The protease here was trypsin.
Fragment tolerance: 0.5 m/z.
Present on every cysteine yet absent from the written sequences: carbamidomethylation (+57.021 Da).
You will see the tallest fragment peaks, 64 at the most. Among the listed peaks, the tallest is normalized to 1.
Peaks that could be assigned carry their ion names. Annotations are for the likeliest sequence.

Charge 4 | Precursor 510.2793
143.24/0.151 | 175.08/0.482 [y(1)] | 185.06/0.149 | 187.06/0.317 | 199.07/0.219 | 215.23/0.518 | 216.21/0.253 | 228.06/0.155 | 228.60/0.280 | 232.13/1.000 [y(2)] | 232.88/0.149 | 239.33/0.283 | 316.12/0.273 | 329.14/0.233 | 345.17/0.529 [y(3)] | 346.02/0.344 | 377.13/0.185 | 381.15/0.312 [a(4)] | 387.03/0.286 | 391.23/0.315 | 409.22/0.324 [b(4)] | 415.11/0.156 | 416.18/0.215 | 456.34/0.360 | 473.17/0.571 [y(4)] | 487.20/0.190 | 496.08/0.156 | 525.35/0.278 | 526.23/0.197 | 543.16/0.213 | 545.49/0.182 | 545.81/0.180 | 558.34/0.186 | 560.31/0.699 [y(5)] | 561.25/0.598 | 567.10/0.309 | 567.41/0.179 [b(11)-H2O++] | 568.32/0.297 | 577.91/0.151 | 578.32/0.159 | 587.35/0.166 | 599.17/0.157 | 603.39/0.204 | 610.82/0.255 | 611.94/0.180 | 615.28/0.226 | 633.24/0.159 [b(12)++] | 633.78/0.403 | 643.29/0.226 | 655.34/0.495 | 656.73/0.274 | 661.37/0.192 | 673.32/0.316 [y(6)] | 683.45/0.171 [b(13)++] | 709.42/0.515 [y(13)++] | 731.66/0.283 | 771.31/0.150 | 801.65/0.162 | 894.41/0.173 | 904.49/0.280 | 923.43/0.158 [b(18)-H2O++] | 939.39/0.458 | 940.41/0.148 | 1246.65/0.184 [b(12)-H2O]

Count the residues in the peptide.
Residues: 19.

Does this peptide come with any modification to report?
Negative.

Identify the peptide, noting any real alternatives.
GLTHPDDSVKTLTLSQIGR
Probability correct: 99%
Alternative assignments: none found

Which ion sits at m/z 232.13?
The peak at m/z 232.13 belongs to y(2), i.e. the last 2 residues (GR), charge 1+.

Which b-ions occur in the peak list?
b4, b12 and b13.